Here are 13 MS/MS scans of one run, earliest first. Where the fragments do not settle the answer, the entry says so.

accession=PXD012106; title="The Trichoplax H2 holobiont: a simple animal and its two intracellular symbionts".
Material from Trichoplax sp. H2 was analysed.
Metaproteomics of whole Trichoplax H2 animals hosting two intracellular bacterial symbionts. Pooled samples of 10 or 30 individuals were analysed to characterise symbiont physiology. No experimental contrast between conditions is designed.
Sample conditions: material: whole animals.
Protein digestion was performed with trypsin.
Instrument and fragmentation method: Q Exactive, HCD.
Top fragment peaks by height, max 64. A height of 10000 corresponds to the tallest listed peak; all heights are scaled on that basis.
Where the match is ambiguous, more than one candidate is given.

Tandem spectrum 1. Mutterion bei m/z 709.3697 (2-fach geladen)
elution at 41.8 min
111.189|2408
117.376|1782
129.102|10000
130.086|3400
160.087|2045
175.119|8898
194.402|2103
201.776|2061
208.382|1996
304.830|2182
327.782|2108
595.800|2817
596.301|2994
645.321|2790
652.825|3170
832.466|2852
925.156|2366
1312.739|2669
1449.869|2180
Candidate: no reliable match

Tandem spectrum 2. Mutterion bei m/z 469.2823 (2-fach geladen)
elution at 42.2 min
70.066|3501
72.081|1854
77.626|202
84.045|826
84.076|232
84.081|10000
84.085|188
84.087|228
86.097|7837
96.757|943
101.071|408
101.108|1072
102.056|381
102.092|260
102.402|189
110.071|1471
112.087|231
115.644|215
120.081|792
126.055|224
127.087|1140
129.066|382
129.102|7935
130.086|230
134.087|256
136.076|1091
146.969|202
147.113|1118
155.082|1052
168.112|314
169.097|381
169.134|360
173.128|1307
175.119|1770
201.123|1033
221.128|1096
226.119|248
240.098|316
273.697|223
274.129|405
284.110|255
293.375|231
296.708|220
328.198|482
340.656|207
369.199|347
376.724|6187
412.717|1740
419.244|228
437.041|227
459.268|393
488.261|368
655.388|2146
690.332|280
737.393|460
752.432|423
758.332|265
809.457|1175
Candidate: KGPPVVGQR
Probability: 0.90
Alternative assignments: none
Molecular formula: C41H72N14O11 | Monoisotopic mass: 936.5505 Da | Explained intensity: 46% | From protein: ATP synthase mitochondrial F1 complex assembly factor 1 (TRIADDRAFT_57874, B3S1T1) | Protein positions: 106-114
Annotated peaks:
  70.066 immonium P
  72.081 immonium V
  84.045 immonium Q-NH3
  84.081 immonium K-NH3
  101.071 immonium Q
  101.108 a1
  112.087 immonium R-NH3
  168.112 b2-H2O
  169.097 b2-NH3
  175.119 y1
  328.198 y6²⁺
  376.724 y7²⁺
  459.268 y4
  655.388 y6
  809.457 y8

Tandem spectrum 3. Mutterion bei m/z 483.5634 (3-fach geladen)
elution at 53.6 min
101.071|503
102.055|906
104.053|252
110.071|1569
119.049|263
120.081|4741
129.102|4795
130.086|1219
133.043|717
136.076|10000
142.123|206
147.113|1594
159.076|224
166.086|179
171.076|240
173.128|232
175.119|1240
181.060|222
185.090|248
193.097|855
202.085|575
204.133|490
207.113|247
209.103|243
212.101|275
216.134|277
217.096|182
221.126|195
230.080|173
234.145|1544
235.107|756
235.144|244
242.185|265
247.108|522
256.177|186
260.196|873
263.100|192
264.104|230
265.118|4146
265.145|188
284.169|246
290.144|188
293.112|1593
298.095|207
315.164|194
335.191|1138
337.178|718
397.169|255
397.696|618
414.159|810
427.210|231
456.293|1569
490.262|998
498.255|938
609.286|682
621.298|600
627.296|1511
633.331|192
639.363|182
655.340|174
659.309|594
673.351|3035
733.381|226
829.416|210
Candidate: LKEAC[+57.0215]GYEYTSK
Probability: 0.95
Alternative assignments: none
Molecular formula: C63H97N15O22S | Monoisotopic mass: 1447.6653 Da | Explained intensity: 44% | From protein: Cullin-1 (TRIADDRAFT_37264, B3RQE1) | Protein positions: 482-493
Annotated peaks:
  102.055 immonium E
  129.102 y1-H2O
  130.086 y1-NH3
  133.043 immonium C(cam)
  136.076 immonium Y
  147.113 y1
  216.134 y2-H2O
  234.145 y2
  242.185 b2
  335.191 y3
  498.255 y4
  609.286 y5-H2O
  627.296 y5
  659.309 b6

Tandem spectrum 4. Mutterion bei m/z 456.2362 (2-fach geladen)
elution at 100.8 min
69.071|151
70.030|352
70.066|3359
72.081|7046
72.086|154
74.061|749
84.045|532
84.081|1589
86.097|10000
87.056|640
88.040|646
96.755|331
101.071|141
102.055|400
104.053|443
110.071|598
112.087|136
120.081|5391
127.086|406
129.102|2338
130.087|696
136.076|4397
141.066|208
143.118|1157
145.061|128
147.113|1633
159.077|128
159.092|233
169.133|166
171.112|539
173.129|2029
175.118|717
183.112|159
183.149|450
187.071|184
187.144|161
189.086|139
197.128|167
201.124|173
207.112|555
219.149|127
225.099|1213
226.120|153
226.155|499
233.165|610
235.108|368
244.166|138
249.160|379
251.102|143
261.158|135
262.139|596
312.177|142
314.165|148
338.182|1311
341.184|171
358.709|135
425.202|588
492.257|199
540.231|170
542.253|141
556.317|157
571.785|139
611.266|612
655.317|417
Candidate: KQVMYDK
Probability: 0.40
Alternative assignments: none
Annotated peaks:
  72.081 immonium V
  84.045 immonium Q-NH3
  84.081 immonium K-NH3
  88.040 immonium D
  101.071 immonium Q
  104.053 immonium M
  129.102 y1-H2O
  130.087 y1-NH3
  136.076 immonium Y
  147.113 y1
  262.139 y2
  425.202 y3
  655.317 y5
Probable co-eluting peptide: SHLPGYVADYDK, 3+, precursor 455.55. Ions: b2 225.099, b3 338.182, b5 492.257, y4 540.231, y5 611.266

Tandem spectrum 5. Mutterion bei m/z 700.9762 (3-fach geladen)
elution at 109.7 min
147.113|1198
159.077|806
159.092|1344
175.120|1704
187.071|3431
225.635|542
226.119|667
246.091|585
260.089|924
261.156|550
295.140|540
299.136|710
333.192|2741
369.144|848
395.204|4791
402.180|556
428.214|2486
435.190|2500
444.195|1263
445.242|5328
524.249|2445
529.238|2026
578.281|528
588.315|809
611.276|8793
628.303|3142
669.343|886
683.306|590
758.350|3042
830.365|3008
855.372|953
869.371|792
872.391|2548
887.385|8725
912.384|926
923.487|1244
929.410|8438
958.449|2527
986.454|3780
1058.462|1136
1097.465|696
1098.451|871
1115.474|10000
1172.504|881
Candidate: none found

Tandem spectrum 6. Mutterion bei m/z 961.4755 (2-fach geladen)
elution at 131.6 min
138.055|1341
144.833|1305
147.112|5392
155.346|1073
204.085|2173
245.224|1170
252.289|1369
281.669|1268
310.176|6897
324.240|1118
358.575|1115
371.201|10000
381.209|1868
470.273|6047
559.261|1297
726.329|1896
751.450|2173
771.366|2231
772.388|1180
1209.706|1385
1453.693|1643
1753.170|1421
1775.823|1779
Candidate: no confident match

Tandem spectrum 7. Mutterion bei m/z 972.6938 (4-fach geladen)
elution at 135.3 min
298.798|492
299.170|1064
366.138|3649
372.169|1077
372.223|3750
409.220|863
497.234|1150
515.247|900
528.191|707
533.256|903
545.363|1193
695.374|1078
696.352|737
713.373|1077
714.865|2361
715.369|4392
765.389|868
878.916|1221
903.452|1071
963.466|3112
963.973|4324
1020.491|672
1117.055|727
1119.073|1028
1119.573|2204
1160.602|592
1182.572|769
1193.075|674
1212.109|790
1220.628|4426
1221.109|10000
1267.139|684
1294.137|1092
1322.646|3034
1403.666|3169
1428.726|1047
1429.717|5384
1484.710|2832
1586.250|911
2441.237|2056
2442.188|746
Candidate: none found
A peptide near this m/z would explain some peaks: LGQSEPTSLQHNLEAYR, 2+, precursor 971.99. Ions: b3 299.170, y3 409.220, b5 515.247, y6 765.389, y12 1428.726

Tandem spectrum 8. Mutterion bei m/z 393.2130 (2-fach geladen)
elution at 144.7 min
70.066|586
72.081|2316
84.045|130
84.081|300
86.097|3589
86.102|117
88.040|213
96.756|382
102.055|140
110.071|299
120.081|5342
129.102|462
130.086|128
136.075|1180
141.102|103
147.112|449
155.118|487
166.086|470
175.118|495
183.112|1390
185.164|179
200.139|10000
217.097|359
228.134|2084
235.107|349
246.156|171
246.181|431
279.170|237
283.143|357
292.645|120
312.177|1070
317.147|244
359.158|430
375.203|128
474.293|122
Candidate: unidentified

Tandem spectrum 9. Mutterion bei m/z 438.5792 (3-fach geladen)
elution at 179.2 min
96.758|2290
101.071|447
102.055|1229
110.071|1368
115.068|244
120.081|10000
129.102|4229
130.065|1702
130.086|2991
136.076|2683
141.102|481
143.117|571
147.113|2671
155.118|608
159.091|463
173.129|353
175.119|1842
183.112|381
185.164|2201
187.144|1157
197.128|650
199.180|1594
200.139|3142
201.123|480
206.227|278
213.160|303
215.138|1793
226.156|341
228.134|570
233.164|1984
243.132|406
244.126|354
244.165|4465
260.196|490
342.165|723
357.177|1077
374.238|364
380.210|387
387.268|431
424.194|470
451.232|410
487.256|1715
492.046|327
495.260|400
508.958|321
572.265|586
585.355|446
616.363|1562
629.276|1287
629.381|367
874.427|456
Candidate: no confident match

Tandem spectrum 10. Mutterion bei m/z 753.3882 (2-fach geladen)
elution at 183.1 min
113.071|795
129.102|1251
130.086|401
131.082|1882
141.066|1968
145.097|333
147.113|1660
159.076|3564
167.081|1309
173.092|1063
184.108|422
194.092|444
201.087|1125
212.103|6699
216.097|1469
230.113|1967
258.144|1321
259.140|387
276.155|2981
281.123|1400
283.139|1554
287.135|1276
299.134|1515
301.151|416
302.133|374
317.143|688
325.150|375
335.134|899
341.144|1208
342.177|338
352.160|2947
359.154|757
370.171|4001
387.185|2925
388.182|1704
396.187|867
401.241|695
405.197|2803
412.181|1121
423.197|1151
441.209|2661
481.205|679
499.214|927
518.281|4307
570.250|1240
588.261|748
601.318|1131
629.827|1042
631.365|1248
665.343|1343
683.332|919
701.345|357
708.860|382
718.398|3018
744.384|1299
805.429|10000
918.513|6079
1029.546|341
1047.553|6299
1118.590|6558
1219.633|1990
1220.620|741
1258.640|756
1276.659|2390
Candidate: EKENRLM[+15.9949]AIEEK
Probability: 0.35
Alternative assignments: none
Annotated peaks:
  129.102 y1-H2O
  130.086 y1-NH3
  147.113 y1
  258.144 b2
  276.155 y2
  387.185 b3
  405.197 y3
  518.281 y4
  744.384 parent-H2O²⁺

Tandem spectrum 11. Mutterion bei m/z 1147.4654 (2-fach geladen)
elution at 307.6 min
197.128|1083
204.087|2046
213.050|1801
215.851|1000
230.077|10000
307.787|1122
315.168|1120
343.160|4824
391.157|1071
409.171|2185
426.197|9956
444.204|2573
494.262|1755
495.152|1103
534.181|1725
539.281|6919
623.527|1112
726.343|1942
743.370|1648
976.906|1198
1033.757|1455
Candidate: no peptide assigned

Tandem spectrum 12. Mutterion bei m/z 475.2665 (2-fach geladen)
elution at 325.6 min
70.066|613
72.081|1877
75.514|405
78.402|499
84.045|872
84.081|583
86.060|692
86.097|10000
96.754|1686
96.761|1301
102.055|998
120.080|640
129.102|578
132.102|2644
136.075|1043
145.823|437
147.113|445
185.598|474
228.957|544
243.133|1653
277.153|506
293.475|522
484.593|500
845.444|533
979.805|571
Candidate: no confident match

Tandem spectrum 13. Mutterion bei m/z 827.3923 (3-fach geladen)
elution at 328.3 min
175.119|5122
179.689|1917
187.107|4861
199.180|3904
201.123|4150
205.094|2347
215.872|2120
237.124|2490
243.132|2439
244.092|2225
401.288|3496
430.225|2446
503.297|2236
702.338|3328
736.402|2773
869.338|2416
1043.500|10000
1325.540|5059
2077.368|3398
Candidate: not identified